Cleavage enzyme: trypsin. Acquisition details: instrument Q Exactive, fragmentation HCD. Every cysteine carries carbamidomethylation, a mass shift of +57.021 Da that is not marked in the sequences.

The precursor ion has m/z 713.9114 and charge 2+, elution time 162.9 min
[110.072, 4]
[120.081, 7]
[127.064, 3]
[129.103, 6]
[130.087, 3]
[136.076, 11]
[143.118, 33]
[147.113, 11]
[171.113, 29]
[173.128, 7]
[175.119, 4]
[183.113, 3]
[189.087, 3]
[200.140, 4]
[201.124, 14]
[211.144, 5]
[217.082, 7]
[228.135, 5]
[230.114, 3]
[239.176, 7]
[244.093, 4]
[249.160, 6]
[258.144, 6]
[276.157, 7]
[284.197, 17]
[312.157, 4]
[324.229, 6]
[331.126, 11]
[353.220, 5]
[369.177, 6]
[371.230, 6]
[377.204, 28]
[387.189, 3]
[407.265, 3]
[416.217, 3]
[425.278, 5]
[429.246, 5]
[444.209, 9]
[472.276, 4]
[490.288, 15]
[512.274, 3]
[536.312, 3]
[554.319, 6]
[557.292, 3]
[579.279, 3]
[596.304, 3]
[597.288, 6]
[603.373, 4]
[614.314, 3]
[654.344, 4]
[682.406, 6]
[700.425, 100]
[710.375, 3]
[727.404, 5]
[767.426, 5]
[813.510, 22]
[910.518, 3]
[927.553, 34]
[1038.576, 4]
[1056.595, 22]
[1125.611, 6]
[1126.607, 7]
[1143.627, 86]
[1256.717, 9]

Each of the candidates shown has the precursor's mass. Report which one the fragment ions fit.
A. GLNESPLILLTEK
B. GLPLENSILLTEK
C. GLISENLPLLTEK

C. Matched b and y ion counts: 7 for A, 7 for B and 16 for C.

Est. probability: 99%
Ions assigned: {"y6": 700.43, "y10": 1143.63, "y8": 927.55, "a2": 143.12, "b2": 171.11, "y3": 377.20, "y9": 1056.60, "y7": 813.51, "b3": 284.20, "y4": 490.29, "internal IS": 201.12, "y1": 147.11, "internal SEN": 331.13, "y11": 1256.72, "internal ISEN": 444.21, "internal IS-CO": 173.13, "y10-NH3": 1126.61, "internal SE": 217.08, "y2": 276.16, "y2-H2O": 258.14, "y1-H2O": 129.10, "b6-NH3": 597.29, "internal LPL": 324.23, "b4": 371.23, "y10-H2O": 1125.61, "internal PLLTE": 554.32, "internal LP": 211.14, "internal PLLT": 425.28, "b4-H2O": 353.22, "internal NL": 228.14, "b7": 727.40, "y4-H2O": 472.28, "internal EN": 244.09, "y9-H2O": 1038.58, "y5": 603.37, "internal NL-CO": 200.14, "y1-NH3": 130.09, "b7-NH3": 710.38, "internal IS-H2O": 183.11, "internal SE-CO": 189.09, "b6": 614.31, "y8-NH3": 910.52, "b6-H2O": 596.30}